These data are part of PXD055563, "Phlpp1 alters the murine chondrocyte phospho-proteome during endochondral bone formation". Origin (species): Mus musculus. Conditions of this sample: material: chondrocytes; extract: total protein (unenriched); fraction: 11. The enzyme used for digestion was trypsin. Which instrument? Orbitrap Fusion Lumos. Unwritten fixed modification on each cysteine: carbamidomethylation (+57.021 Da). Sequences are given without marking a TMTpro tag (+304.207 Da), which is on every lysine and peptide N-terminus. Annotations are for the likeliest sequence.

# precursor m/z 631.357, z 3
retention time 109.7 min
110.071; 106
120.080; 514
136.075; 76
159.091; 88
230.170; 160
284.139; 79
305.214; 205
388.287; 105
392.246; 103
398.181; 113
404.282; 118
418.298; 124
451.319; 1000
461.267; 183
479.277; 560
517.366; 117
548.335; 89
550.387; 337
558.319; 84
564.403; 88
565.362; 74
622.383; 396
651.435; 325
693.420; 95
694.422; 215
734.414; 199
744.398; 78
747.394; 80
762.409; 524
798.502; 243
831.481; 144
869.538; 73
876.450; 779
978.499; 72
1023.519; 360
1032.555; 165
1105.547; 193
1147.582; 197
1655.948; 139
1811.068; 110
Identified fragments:
ion	m/z
immonium F	120.080
immonium W	159.091
int. PW	284.139
cleaved tag	305.214
b1	392.246
int. PWN	398.181
y1	451.319
b2-H2O	461.267
b2	479.277
a3	548.335
y2	550.387
b3-H2O	558.319
y3	651.435
a4	734.414
b4-H2O	744.398
b4	762.409
y4	798.502
y5	869.538
b5	876.450
b6	1023.519
Call: SSPWNFAFTVK (very strong)
Calculated mass: 1891.0489 Da | Share of listed intensity explained: 68% | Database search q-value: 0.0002 | Protein match: Band 4.1-like protein 1 (Epb41l1, Q9Z2H5) | Residues whose order the peaks leave open: P3-W4